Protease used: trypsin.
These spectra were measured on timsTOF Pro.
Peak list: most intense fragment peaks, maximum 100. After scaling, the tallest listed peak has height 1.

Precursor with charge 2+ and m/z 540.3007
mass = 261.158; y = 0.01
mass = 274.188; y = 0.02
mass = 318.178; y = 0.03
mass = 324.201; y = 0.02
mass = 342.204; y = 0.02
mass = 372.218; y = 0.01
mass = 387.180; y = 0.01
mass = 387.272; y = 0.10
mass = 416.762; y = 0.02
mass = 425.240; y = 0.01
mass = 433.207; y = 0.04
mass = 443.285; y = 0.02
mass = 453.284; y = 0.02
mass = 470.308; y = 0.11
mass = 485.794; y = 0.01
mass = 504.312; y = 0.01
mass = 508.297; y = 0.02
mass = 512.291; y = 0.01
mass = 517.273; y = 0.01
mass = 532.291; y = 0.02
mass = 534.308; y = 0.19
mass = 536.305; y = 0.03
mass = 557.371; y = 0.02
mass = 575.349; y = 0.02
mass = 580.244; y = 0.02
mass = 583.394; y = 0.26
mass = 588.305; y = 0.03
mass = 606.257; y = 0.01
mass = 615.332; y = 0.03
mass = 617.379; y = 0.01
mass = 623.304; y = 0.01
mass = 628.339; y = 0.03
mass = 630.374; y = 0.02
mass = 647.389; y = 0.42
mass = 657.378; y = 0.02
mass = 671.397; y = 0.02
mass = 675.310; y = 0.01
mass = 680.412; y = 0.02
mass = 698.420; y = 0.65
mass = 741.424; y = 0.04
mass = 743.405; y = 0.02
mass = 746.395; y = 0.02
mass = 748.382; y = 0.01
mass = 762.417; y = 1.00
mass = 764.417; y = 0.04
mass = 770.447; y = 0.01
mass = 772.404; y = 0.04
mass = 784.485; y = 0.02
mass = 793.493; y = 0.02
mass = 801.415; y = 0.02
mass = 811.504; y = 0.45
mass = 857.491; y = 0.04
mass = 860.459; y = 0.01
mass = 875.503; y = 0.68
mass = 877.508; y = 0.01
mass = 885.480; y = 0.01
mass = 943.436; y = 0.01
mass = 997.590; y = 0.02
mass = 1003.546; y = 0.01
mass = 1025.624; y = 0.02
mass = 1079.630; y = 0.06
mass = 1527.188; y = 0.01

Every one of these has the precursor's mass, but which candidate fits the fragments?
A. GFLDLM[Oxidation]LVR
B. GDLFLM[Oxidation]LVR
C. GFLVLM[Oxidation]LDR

Selected: A, GFLDLM[Oxidation]LVR.

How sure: near certain
Explained peaks: internal FL = 261.158, y2+ = 274.188, b3+ = 318.178, y5++ = 324.201, internal LDL = 342.204, y3+ = 387.272, b4+ = 433.207, y4-CH4SO+ = 470.308, precursor-CH4SO++ = 508.297, y4-NH3+ = 517.273, y4+ = 534.308, y5-CH4SO+ = 583.394, y5-NH3+ = 630.374, y5+ = 647.389, b6-H2O+ = 675.310, y6-CH4SO+ = 698.420, y6+ = 762.417, y7-CH4SO+ = 811.504, y7-H2O+ = 857.491, y7+ = 875.503